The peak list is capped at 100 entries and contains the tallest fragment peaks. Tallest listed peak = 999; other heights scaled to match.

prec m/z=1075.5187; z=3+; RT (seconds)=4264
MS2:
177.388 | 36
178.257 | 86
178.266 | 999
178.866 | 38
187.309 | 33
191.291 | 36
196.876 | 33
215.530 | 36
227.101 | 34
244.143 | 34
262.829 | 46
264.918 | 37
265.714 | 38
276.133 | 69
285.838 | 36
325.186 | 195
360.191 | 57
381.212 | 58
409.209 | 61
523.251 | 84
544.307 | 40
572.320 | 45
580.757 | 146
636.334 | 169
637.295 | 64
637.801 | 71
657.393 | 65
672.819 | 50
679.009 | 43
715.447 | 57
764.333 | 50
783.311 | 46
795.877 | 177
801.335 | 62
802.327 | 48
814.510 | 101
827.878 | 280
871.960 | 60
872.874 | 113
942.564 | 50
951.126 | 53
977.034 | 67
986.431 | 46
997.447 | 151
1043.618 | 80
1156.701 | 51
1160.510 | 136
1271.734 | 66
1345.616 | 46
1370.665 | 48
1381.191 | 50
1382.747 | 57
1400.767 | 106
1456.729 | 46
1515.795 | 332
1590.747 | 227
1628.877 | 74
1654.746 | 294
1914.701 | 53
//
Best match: SPEEGAETPVYLALLPPDAEGPHGQFVM(ox)EK
Est. probability: 0.60
Close rivals: none found
Neutral mass: 3223.534 Da
Peak annotations:
637.80: y11^2
783.31: b8-H2O
795.88: y15-CH4SO^2
801.34: b8
827.88: y15^2
997.45: b10
1160.51: b11
1345.62: y12
1590.75: y15-CH4SO
1654.75: y15

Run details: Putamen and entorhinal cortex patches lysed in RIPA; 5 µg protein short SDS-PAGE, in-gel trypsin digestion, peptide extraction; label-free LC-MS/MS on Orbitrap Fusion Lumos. Conditions of this sample: organism: Papio (baboon). Proteolysis: trypsin. MS2 spectra: HCD, acquired on Orbitrap Fusion Lumos.